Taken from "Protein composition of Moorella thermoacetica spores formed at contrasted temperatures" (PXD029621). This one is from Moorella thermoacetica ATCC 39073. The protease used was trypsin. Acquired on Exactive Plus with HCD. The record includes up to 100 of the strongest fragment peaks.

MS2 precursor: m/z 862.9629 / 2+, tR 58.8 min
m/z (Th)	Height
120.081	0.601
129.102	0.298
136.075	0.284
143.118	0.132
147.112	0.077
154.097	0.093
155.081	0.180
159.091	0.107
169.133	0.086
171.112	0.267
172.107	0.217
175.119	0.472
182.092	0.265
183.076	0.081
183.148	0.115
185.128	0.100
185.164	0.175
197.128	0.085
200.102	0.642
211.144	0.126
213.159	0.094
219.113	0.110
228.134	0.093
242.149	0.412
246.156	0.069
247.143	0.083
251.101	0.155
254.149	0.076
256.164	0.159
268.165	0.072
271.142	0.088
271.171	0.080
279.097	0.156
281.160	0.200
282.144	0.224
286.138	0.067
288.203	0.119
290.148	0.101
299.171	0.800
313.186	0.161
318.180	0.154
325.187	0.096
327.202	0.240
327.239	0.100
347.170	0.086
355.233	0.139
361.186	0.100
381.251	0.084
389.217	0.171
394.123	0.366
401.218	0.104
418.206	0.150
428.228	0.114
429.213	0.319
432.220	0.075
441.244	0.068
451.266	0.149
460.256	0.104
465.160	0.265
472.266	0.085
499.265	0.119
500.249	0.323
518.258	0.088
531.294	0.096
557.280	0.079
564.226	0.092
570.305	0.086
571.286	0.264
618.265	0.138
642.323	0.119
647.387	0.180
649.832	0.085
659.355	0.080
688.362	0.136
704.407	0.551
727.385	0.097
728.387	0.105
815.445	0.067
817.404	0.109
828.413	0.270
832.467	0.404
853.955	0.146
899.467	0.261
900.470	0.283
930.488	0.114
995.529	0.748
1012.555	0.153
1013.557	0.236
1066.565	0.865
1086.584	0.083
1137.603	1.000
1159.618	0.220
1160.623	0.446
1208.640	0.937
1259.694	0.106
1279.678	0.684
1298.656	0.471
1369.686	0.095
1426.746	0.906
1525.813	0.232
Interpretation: QAVFAAAAYQGPVYIR
Certainty: confident
Share of listed intensity explained: 62% | Bond coverage: 13 of 15 | Observed mass: 1723.911 Da | Order taken from the database: Q1-A2, P12-V13
Annotation: F immonium = 120.081, Y immonium = 136.075, int(AV-CO) = 143.118, int(GP) = 155.081, int(PV-CO) = 169.133, int(AV) = 171.112, a2 = 172.107, y1 = 175.119, b2-H2O = 182.092, b2-NH3 = 183.076, int(PV) = 197.128, b2 = 200.102, int(FA) = 219.113, int(VF) = 247.143, int(GPV) = 254.149, b3-H2O = 281.160, b3-NH3 = 282.144, y2 = 288.203, int(FAA) = 290.148, b3 = 299.171, int(AVF) = 318.180, int(FAAA) = 361.186, int(AVFA) = 389.217, b4-H2O = 428.228, b4-NH3 = 429.213, y3 = 451.266, b5-H2O = 499.265, b5-NH3 = 500.249, b6-H2O = 570.305, b6-NH3 = 571.286, b7-NH3 = 642.323, y5 = 647.387, b7 = 659.355, y6 = 704.407, y7-NH3 = 815.445, y7 = 832.467, precursor-H2O^2 = 853.955, y8 = 995.529, y9 = 1066.565, y10 = 1137.603, y11 = 1208.640, y12 = 1279.678, y13 = 1426.746, y14 = 1525.813